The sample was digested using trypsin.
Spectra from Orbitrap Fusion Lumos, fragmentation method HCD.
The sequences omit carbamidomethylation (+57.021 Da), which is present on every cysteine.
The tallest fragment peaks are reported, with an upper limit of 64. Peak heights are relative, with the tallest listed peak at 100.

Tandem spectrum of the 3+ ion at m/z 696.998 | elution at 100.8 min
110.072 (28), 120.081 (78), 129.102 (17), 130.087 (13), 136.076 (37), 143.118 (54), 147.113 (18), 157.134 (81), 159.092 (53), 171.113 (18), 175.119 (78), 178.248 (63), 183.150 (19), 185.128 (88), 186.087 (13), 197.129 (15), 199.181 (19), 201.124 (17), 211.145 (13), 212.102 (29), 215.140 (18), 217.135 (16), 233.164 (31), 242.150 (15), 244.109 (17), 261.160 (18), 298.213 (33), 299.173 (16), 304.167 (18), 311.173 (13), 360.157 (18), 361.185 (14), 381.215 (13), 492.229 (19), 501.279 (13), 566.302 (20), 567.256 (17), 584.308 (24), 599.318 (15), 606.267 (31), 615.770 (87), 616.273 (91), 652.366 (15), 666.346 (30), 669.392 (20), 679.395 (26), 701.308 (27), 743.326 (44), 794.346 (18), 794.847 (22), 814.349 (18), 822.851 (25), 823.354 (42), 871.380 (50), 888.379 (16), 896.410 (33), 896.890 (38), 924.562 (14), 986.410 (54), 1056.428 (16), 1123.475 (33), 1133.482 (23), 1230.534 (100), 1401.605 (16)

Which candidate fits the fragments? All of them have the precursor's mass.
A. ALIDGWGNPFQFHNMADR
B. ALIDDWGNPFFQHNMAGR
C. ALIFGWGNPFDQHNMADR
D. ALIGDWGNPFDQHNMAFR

C.

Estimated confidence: high, 99%
Marked peaks: 1230.534 = y(10), 616.273 = y(10) 2+ 13C, 185.128 = b(2), 615.770 = y(10) 2+, 157.134 = a(2), 175.119 = y(1), 120.081 = immonium F, 986.410 = y(8), 159.092 = immonium W, 871.380 = y(7), 743.326 = y(6), 823.354 = y(14) 2+ 13C, 298.213 = b(3), 606.267 = y(5), 233.164 = internal-IF-CO, 212.102 = internal-NP, 110.072 = immonium H, 701.308 = y(12) 2+, 822.851 = y(14) 2+, 1133.482 = y(9), 794.847 = y(13) 2+ 13C, 492.229 = y(4), 814.349 = y(14)-NH3 2+, 794.346 = y(13) 2+, 261.160 = internal-IF, 360.157 = internal-PFD, 244.109 = internal-GW, 1401.605 = y(12), 361.185 = y(3)